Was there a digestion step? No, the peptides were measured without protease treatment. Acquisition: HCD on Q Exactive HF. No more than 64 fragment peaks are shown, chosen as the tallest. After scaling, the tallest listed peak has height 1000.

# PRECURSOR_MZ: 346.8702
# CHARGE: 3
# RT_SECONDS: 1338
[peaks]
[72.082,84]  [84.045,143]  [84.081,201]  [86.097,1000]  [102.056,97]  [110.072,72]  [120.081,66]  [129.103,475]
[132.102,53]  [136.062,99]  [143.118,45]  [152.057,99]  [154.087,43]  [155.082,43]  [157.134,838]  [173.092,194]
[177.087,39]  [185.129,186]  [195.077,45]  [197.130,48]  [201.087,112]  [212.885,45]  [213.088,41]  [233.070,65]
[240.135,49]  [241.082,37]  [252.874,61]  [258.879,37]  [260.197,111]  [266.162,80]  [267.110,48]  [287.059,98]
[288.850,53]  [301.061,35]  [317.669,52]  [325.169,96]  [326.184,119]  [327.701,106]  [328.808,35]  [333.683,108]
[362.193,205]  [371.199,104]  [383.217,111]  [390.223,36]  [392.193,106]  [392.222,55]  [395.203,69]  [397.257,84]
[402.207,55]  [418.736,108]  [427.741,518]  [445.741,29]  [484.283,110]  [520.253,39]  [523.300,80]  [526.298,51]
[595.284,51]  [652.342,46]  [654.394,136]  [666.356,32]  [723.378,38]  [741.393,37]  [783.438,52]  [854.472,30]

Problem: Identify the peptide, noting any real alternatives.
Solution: {"ALAEKEHKL": "very high, 99%"}

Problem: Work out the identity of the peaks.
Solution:
  84.045 immonium E-H2O
  84.081 immonium K-NH3
  86.097 immonium L/I
  102.056 immonium E
  110.072 immonium H
  132.102 y1
  157.134 a2
  173.092 int AE-CO
  185.129 b2
  201.087 int AE
  260.197 y2
  266.162 int HK
  267.110 int EH
  327.701 y5 2+
  383.217 y6-H2O 2+
  392.222 y6 2+
  395.203 int KEH
  397.257 y3
  418.736 y7-H2O 2+
  427.741 y7 2+
  445.741 b8-NH3 2+
  484.283 y8 2+
  523.300 int KEHK
  526.298 y4
  654.394 y5
  783.438 y6
  854.472 y7

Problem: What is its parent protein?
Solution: Regulation of nuclear pre-mRNA domain-containing protein 1A (RPRD1A, Q96P16), residues 254 to 262.

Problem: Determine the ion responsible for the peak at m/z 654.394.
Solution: The ion observed at m/z 654.394 is y5. It represents the last 5 residues (KEHKL), charge 1+.

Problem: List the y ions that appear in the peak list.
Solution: y1, y2, y3, y4, y5, y6, y7 and y8.